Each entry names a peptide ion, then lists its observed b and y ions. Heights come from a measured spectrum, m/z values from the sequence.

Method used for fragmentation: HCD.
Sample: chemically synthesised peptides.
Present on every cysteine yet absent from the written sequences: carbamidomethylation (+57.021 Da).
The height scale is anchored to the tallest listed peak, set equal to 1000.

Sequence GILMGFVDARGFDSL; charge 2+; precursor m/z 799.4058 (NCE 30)
132.102 42 y1
171.113 337 b2
219.134 66 y2
284.197 816 b3
334.161 19 y3
415.237 26 b4
472.259 38 b5
490.246 10 y9++
619.327 34 b6
657.811 25 y12++
694.352 73 y6
714.353 12 y13++
718.396 14 b7
765.389 383 y7
880.416 371 y8
979.484 408 y9
1060.561 39 b10
1117.582 13 b11
1126.553 256 y10
1183.574 1000 y11
1264.651 26 b12
1314.615 418 y12
1379.678 22 b13
1427.699 83 y13

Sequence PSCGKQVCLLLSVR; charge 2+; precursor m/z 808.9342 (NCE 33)
175.119 589 y1
345.123 170 b3
361.219 344 y3
474.303 259 y4
530.239 290 b5
587.388 326 y5
636.876 118 y11++
700.472 200 y6
716.892 307 y12++
757.366 245 b7
760.408 386 y13++
860.502 915 y7
959.571 814 y8
1087.629 1000 y9
1272.746 495 y11
1519.808 103 y13

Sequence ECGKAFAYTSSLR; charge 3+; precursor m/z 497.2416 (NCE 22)
175.119 48 y1
231.637 43 y4++
282.161 252 y5++
288.203 43 y2
290.081 57 b2
363.693 204 y6++
375.235 197 y3
382.673 45 b7++
462.267 801 y4
464.205 48 b8++
514.729 36 b9++
563.315 1000 y5
572.311 22 y10++
600.822 347 y11++
680.838 82 y12++
693.302 33 b6
726.378 263 y6
764.340 114 b7
797.415 85 y7
927.403 54 b8

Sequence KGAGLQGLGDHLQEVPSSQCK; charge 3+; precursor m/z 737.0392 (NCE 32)
147.113 129 y1
307.143 281 y2
427.266 83 b5
517.773 392 b11++
522.234 69 y4
574.315 130 b12++
638.344 351 b13++
702.865 400 b14++
706.319 1000 y6
752.399 278 b15++
805.387 213 y7
897.479 272 b10
934.430 192 y8
948.468 72 y17++
1034.538 146 b11
1041.008 89 y20++
1062.488 178 y9
1147.622 89 b12

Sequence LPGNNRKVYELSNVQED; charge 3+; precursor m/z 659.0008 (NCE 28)
134.045 233 y1
211.144 27 b2
263.087 200 y2
268.166 15 b3
391.146 84 y3
586.315 52 b10++
642.857 84 b11++
652.353 20 b6
686.373 132 b12++
743.394 1000 b13++
792.928 923 b14++
856.958 698 b15++
879.516 22 b8
921.479 83 b16++
931.456 42 y16++
1042.579 17 b9
1171.622 25 b10

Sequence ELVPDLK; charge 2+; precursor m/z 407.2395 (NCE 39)
147.113 650 y1
236.642 168 y4++
243.134 165 b2
260.197 1000 y2
375.224 224 y3
472.277 657 y4
571.345 113 y5

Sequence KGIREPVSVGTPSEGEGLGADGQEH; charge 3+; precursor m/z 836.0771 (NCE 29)
156.077 642 y1
285.119 122 y2
341.206 22 b6++
390.740 70 b7++
413.178 30 y3
434.256 91 b8++
470.199 372 y4
483.790 227 b9++
512.301 346 b10++
562.825 657 b11++
584.352 81 b5
585.226 450 y5
611.351 59 b12++
654.867 102 b13++
656.263 180 y6
691.795 1000 y14++
713.285 850 y7
719.388 141 b14++
742.318 98 y15++
747.899 72 b15++
780.473 151 b7
812.420 195 b16++
826.369 163 y8
840.931 145 b17++
867.505 105 b8
883.390 449 y9
897.473 177 b18++
925.984 49 b19++
961.503 78 b20++
966.573 225 b9
1012.433 93 y10
1019.016 45 b21++
1023.595 210 b10
1069.454 414 y11
1124.642 429 b11
1176.077 49 b24++
1198.497 75 y12
1285.529 97 y13
1382.582 194 y14

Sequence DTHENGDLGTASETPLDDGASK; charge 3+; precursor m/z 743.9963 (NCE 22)
147.113 27 y1
217.082 52 b2
234.145 44 y2
362.203 42 y4
401.701 310 y8++
452.225 178 y9++
470.194 27 b9++
477.230 56 y5
520.718 117 b10++
556.236 96 b11++
560.262 67 y11++
592.257 70 y6
595.780 38 y12++
599.752 95 b12++
664.273 75 b13++
705.341 41 y7
714.797 255 b14++
769.275 62 b7
802.394 1000 y8
882.359 82 b8
903.442 412 y9
939.380 84 b9
1032.484 118 y10
1040.428 68 b10
1111.465 101 b11
1119.516 168 y11
1190.554 70 y12
1327.540 69 b13
1428.587 54 b14

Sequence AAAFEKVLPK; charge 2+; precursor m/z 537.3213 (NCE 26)
143.081 273 b2
147.113 68 y1
214.119 242 b3
244.166 747 y2
357.250 118 y3
361.187 52 b4
430.766 274 y7++
456.318 58 y4
464.269 11 b9++
466.284 1000 y8++
490.230 62 b5
501.803 357 y9++
584.413 154 y5
618.325 45 b6
713.456 311 y6
717.393 191 b7
830.477 583 b8
860.524 315 y7
927.530 19 b9
931.561 326 y8
1002.598 14 y9

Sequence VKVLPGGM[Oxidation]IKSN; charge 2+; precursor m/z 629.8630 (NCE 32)
133.061 41 y1
220.093 38 y2
228.171 325 b2
327.239 288 b3
348.188 58 y3
410.205 90 y8++
440.323 161 b4
461.272 27 y4
580.329 52 y11++
722.350 52 y7
819.403 1000 y8
911.538 38 b9
932.487 170 y9
1031.555 144 y10

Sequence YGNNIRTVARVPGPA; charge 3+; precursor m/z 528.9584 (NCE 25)
187.108 135 y2
221.092 127 b2
335.135 20 b3
341.182 40 y4
359.685 51 b6++
410.209 23 b7++
449.178 14 b4
459.743 40 b8++
512.307 74 y10++
568.849 88 y11++
573.312 16 b10++
596.352 15 y6
622.847 53 b11++
625.870 115 y12++
667.389 156 y7
682.891 460 y13++
699.884 323 b13++
711.402 1000 y14++
766.457 16 y8
867.505 25 y9

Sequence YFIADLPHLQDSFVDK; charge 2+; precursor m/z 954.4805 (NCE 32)
147.113 108 y1
262.140 288 y2
311.139 942 b2
361.208 96 y3
424.223 195 b3
495.260 38 b4
508.277 63 y4
544.772 78 y9++
593.299 233 y10++
595.309 191 y5
610.287 238 b5
649.841 69 y11++
707.354 43 y12++
710.336 103 y6
723.371 58 b6
742.873 109 y13++
799.415 121 y14++
838.394 136 y7
872.949 57 y15++
951.478 210 y8
957.483 50 b8
1070.567 46 b9
1088.537 179 y9
1185.590 1000 y10
1298.674 171 y11
1313.652 42 b11
1413.701 170 y12
1484.738 235 y13
1547.753 48 b13
1597.822 114 y14
1646.821 58 b14
1761.848 51 b15